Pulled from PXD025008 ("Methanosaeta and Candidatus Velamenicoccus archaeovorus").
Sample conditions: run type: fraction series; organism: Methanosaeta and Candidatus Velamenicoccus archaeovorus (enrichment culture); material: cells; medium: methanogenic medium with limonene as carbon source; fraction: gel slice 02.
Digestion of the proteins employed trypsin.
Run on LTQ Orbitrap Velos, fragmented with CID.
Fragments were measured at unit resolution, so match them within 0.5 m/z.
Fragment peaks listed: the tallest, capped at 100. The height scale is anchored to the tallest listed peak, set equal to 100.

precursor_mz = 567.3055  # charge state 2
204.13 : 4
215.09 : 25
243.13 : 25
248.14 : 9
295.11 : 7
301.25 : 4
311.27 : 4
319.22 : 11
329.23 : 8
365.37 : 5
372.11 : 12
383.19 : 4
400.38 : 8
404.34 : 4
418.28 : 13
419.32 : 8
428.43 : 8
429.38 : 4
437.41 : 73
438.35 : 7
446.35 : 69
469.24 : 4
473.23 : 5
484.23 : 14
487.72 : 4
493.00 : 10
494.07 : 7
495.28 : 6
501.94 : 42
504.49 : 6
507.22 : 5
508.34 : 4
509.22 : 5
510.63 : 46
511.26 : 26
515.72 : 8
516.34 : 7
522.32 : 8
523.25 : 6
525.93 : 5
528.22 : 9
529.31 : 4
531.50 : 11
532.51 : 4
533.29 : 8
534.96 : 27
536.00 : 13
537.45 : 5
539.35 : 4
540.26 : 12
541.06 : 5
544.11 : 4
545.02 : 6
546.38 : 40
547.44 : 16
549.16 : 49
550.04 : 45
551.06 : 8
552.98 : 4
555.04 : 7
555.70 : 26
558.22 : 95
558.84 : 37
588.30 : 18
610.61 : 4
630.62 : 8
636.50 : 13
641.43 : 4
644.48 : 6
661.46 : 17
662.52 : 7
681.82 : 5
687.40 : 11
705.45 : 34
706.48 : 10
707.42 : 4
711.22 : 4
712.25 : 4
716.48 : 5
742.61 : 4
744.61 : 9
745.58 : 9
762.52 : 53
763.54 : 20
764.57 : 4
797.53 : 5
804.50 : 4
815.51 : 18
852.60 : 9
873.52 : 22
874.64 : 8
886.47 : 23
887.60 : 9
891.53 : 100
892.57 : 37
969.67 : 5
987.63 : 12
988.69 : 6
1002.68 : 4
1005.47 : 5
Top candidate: LEETDKVATK, probability 99%
Modified residues: none
Calculated monoisotopic mass: 1132.5976 Da
Matched intensity: 46%
Precursor neutral mass: 1132.596 Da
Matched peaks: 248.14 [y2], 319.22 [y3], 418.28 [y4], 546.38 [y5], 661.46 [y6], 762.52 [y7], 891.53 [y8], 446.35 [y8^2], 243.13 [b2], 372.11 [b3], 473.23 [b4], 588.30 [b5], 716.48 [b6], 815.51 [b7], 886.47 [b8], 987.63 [b9], 301.25 [y3-H2O], 644.48 [y6-NH3], 873.52 [y8-H2O], 797.53 [b7-H2O], 215.09 [a2], 558.22 [parent-H2O^2], 547.44 [y5 isotope], 662.52 [y6 isotope], 763.54 [y7 isotope], 874.64 [y8-H2O isotope], 887.60 [b8 isotope], 892.57 [y8 isotope], 988.69 [b9 isotope]